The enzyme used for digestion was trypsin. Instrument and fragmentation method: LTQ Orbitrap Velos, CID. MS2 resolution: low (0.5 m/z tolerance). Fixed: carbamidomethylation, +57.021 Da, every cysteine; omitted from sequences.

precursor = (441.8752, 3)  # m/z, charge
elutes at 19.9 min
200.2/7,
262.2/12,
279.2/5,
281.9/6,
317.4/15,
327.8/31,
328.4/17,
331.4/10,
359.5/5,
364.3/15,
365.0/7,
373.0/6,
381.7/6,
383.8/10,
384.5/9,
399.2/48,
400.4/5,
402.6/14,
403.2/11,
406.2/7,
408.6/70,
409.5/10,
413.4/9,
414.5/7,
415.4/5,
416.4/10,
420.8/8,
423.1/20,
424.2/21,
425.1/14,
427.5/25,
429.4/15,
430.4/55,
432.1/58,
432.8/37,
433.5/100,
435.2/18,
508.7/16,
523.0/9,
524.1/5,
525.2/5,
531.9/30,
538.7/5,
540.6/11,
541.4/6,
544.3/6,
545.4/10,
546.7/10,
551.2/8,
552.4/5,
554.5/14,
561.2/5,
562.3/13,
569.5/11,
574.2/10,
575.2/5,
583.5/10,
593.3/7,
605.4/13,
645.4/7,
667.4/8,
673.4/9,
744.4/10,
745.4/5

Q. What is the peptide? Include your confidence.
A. EFREEAYHSR
Confidence: very high
Other candidates: -

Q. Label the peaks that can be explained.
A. 433.5 is b3, 399.2 is y3, 531.9 is b8++, 317.4 is y5++, 562.3 is y4 or b4, 262.2 is y2, 744.4 is b6-H2O or y6-H2O, 545.4 is y4-NH3 or b4-NH3, 200.2 is y3++

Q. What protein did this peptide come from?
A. Heterogeneous nuclear ribonucleoprotein U-like protein 2 (HNRNPUL2, Q1KMD3), residues 216 to 225.

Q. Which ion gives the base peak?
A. Ion b3 is the peak at m/z 433.5: the first 3 residues (EFR), charge 1+.